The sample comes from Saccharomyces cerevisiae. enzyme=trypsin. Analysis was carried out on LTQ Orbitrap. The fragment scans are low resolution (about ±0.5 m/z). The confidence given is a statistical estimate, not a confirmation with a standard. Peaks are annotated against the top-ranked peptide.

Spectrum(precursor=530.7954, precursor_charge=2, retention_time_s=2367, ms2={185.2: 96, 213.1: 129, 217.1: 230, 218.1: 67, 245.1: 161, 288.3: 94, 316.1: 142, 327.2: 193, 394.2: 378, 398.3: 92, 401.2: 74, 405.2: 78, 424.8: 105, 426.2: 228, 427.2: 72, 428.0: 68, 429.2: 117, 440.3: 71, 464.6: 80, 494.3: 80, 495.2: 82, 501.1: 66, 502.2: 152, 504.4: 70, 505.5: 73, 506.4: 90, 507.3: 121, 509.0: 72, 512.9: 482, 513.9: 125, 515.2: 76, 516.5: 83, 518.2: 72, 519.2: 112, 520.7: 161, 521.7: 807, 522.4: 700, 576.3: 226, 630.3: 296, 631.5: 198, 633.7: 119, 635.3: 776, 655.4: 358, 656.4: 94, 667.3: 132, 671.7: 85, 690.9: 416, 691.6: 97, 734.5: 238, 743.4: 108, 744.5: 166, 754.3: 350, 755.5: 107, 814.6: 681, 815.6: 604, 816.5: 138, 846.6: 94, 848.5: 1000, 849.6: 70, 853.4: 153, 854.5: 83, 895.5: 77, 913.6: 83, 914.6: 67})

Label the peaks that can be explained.
394.2	y3 +SC(+57.02)K
635.3	y5 +LQ
734.5	y6 +V
848.5	y7 +N
424.8	y7++
213.1	b2 +VL
327.2	b3 +N
426.2	b4 +V
667.3	b6 +LQ
754.3	b7 +S
185.2	a2
398.3	a4
521.7	prec-H2O++
427.2	b4 13C
755.5	b7 13C
849.6	y7 13C

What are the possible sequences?
VLNVLQSC(+57.02)K
Assignment confidence: confident
Other contenders: n/a